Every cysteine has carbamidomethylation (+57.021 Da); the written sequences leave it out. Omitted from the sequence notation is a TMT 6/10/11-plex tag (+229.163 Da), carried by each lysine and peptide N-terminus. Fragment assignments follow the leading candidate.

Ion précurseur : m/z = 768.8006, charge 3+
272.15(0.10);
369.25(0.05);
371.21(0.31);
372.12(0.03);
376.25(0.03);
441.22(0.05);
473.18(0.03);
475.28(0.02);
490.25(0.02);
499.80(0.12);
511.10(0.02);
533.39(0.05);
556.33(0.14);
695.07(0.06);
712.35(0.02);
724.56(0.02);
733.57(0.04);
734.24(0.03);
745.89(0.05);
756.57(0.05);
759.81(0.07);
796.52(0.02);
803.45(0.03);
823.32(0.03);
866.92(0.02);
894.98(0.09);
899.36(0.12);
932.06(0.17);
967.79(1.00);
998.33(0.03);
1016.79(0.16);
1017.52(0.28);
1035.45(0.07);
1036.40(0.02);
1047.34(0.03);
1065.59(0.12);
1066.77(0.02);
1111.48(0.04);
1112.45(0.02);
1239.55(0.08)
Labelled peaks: 272.15 (y2+); 371.21 (y3+); 796.52 (y7+); 533.39 (y10++); 803.45 (y15++); 899.36 (b7+); 998.33 (b8+); 499.80 (b8++); 1111.48 (b9+); 556.33 (b9++); 1239.55 (b10+); 932.06 (b16++); 967.79 (b17++); 1017.52 (b18++); 745.89 (b13-H2O++); 1065.59 (y10+ or b19++); 1112.45 (b9+ 13C)
Ranked matches:
  AVEVATVVIQPTALQLAVPR: 0.90
Mods: only the fixed ones
Monoisotopic mass: 2303.3780 Da
Intensity explained: 73%
Cleavages seen: 9 of 19
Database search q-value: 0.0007
Protein: Prostaglandin F2 receptor negative regulator (Ptgfrn, Q9WV91)

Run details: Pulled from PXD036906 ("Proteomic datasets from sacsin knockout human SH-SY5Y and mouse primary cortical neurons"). Source species: Mus musculus. Proteins were digested with trypsin. Fragmentation method: CID. Fragment masses are of low resolution, good to about 0.5 m/z.